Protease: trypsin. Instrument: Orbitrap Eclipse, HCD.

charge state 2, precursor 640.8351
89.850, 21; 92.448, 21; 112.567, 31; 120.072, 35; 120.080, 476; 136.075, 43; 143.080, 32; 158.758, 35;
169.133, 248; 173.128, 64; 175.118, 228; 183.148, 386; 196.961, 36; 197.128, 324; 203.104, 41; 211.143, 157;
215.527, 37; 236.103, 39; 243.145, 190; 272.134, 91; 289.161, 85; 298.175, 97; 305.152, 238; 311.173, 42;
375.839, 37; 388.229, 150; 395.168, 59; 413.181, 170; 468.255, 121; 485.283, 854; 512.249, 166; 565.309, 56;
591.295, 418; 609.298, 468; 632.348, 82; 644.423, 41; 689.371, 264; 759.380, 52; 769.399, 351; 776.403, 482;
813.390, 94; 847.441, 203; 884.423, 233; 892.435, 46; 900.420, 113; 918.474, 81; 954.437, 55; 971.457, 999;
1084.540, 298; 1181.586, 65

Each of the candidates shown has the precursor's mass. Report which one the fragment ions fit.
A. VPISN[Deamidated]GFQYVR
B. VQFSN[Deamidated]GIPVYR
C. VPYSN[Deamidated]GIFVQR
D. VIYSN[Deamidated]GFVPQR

A; VPISN[Deamidated]GFQYVR.

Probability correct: 99%
Identified fragments:
* 971.457 = y8
* 120.080 = imm F
* 591.295 = y10 2+
* 183.148 = int. PI-CO
* 769.399 = y6
* 197.128 = b2
* 1084.540 = y9
* 169.133 = a2
* 884.423 = y7
* 175.118 = y1
* 211.143 = int. PI
* 298.175 = int. PIS
* 1181.586 = y10
* 565.309 = y4
* 954.437 = y8-NH3
* 136.075 = imm Y